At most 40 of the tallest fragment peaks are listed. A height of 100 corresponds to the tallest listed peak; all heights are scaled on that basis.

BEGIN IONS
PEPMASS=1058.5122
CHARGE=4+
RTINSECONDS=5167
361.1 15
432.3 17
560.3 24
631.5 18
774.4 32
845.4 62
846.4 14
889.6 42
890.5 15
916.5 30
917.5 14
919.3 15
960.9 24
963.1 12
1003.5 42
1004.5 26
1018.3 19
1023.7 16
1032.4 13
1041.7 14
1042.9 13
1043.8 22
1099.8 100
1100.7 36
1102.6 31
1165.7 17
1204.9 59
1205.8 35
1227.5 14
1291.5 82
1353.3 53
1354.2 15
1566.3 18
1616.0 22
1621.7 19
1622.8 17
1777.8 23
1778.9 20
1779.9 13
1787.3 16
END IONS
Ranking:
  TEMEWLQNMEEAERPPLLPIPENMSYVSAADVQAWR [probable]
Modifications: none; Calculated mass: 4229.9860 Da; Mass error: +7.9 ppm; Share of listed intensity explained: 59%; Bonds covered: 15 of 35; From protein: Kinteoplast poly(A) polymerase complex 1 subunit (Tb11.01.7510, Q381K1); Protein positions: 628-663; Precursor neutral mass: 4230.020 Da
Peak labels:
- b18²⁺, 1099.8
- y7, 845.4
- b20²⁺, 1204.9
- b14²⁺, 889.6
- y9, 1003.5
- y6, 774.4
- y10, 1102.6
- y8, 916.5
- y9 iso1, 1004.5
- y4, 560.3
- b14, 1777.8
- b14 iso1, 1778.9
- b13, 1621.7
- y3, 432.3
- b13 iso1, 1622.8
- y27³⁺, 1023.7
- b31²⁺, 1787.3
- y2, 361.1
- y8 iso1, 917.5
- y22²⁺, 1227.5
- y7 iso1, 846.4
- b8, 1032.4

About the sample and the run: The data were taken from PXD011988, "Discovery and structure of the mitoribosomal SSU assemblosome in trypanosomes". The sample derives from Trypanosoma brucei brucei TREU927. Affinity-purified small subunit assembly intermediate of the Trypanosoma brucei mitochondrial ribosome was analysed by LC-MS/MS to inventory mitoribosomal proteins and maturation factors. The inventory supported a cryo-EM structure. No comparison groups are designed. Sample conditions: strain: TREU927; material: affinity-purified mitoribosomal small subunit assembly intermediate. The sample was digested using trypsin. Mass spectrometer used: LTQ Orbitrap Elite. The fragment scans are low resolution (about ±0.5 m/z).